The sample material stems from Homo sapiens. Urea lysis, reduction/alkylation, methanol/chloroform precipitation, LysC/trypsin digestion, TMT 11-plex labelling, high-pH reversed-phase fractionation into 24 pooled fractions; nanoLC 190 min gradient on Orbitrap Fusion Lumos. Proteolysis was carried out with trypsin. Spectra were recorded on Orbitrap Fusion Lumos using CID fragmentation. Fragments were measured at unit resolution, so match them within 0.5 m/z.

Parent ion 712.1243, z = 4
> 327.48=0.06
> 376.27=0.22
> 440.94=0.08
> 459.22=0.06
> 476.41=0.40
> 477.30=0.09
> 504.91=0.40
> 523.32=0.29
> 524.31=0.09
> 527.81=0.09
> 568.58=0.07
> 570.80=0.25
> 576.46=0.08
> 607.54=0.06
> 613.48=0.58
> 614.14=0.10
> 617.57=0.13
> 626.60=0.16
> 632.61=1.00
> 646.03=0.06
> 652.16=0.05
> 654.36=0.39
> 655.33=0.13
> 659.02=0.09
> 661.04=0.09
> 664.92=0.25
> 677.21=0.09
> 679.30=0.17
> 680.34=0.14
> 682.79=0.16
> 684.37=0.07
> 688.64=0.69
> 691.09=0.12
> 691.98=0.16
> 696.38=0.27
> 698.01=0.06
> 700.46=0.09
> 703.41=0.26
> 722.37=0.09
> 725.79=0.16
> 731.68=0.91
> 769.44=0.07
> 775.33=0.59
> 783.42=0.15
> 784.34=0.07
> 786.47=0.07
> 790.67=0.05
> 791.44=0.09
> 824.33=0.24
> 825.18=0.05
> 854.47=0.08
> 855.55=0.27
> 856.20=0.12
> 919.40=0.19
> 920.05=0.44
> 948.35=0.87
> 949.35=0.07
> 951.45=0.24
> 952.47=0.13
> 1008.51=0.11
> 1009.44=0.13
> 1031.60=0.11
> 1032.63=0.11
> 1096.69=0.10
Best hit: (+229.16)-GRPEVIQSHSIFEQGPAEMM(+15.99)K(+229.16) (90%); else (+229.16)-GRPEVIQSHSIFEQGPAEM(+15.99)MK(+229.16) (10%)
The site of the modification is ambiguous.
Formula: C118[13C]8H203N31[15N]2O37S2
Intensity explained: 66%
Bond coverage: 12 of 20
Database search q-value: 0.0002
Organism: Homo sapiens
Observed mass: 2844.468 Da
Order not shown by the fragments: G1-Q7, S8-H9, I11-F12
What each peak is, assuming the first:
y1 376.27
y6(2+) 476.41
y7(2+) 504.91
y2 523.32
y2 13C 524.31
b12(3+) 527.81
b13(3+) 570.80
b9(2+) 617.57
b15(3+) 632.61
y3 654.36
y3 13C 655.33
b10(2+) 661.04
b16(3+) 664.92
b17(3+) 688.64
y10-H2O(2+) 698.01
b18(3+) 731.68
b19(3+) 775.33
y4 783.42
y4 13C 784.34
b12(2+) 791.44
b20(3+) 824.33
y5 854.47
b13(2+) 855.55
b14(2+) or y14(2+) 919.40
b15(2+) 948.35
y6 951.45
y6 13C 952.47
y7 1008.51
b7 1009.44
b8 or b18(2+) 1096.69